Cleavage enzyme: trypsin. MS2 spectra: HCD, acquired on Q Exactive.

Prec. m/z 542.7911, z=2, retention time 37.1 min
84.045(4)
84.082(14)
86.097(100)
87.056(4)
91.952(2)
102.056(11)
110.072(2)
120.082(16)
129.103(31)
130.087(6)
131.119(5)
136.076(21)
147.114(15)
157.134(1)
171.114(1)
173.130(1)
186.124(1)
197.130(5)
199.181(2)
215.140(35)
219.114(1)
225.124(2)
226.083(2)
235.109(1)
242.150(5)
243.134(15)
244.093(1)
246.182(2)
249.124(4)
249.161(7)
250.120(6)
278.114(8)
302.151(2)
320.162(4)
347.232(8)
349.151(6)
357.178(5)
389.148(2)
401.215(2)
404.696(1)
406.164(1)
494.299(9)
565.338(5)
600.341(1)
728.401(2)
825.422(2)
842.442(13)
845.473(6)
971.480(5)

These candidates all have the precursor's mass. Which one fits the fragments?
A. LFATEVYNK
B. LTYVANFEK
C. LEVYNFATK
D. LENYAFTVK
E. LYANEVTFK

LENYAFTVK, labeled D. Compare the matched b and y ions: 2 for A, 3 for B, 4 for C, 10 for D and 3 for E.

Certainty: very strong, 99%
Interpreted peaks: 84.045: immonium E-H2O | 84.082: immonium K-NH3 | 86.097: immonium L/I | 87.056: immonium N | 102.056: immonium E | 120.082: immonium F | 129.103: y1-H2O | 130.087: y1-NH3 | 136.076: immonium Y | 147.114: y1 | 215.140: a2 | 219.114: int(AF) | 225.124: b2-H2O | 226.083: int(EN-H2O) | 235.109: int(YA) | 243.134: b2 | 244.093: int(EN) | 246.182: y2 | 249.124: int(FT) | 250.120: int(NY-CO) | 278.114: int(NY) | 302.151: int(AFT-H2O) | 320.162: int(AFT) | 347.232: y3 | 349.151: int(NYA) | 357.178: b3 | 494.299: y4 | 565.338: y5 | 728.401: y6 | 825.422: y7-NH3 | 842.442: y7 | 971.480: y8